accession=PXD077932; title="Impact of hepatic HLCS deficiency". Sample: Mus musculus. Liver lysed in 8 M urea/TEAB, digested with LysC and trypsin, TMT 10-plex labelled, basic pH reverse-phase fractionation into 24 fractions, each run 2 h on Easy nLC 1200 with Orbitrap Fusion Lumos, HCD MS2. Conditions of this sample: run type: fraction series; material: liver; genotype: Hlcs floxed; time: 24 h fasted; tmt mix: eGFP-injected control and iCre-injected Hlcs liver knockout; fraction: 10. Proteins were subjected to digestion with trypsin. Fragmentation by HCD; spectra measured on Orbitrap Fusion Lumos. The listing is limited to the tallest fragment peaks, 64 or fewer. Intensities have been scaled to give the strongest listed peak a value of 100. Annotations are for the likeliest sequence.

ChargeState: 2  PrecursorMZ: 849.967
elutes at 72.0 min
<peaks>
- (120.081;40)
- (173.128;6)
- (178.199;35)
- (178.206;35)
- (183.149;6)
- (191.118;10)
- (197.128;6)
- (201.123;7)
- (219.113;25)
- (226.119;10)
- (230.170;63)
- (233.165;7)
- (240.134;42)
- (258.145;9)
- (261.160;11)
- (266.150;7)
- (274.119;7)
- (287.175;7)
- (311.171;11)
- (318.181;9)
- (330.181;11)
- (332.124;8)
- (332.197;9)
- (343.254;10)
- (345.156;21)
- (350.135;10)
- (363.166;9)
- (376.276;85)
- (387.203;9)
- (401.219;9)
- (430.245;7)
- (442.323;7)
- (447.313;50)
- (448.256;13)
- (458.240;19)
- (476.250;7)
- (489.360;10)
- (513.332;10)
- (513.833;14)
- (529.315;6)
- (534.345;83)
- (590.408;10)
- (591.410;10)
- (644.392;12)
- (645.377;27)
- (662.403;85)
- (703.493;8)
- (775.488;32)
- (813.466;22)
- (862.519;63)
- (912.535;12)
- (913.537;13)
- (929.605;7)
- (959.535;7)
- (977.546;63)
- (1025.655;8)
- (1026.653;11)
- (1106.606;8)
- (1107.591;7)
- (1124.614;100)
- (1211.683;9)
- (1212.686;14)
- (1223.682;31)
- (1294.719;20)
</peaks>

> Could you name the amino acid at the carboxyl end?
It is lysine (K).

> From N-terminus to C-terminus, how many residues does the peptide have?
Peptide length = 14 residues.

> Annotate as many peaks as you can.
120.081 imm F; 173.128 int. SI-CO; 191.118 int. FA-CO; 201.123 int. SI; 219.113 int. FA; 230.170 whole tag; 233.165 int. IF-CO; 240.134 b3-H2O; 258.145 b3; 261.160 int. IF; 318.181 int. FAV; 332.124 int. FDS-H2O; 332.197 int. IFA; 350.135 int. FDS; 376.276 y1; 387.203 b4-H2O; 447.313 y2; 448.256 a5; 458.240 b5-H2O; 476.250 b5; 534.345 y3; 644.392 y4-H2O; 645.377 y4-NH3; 662.403 y4; 775.488 y5; 862.519 y6; 959.535 y7-H2O; 977.546 y7; 1106.606 y8-H2O; 1107.591 y8-NH3; 1124.614 y8; 1223.682 y9; 1294.719 y10

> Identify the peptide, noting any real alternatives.
1) GSIFAVFDSIQSAK(+229.16), high, 99%

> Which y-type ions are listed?
y1, y2, y3, y4, y5, y6, y7, y8, y9 and y10.

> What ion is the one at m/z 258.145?
The peak at m/z 258.145 is assigned to b3, which represents the first 3 residues (GSI), charge 1+.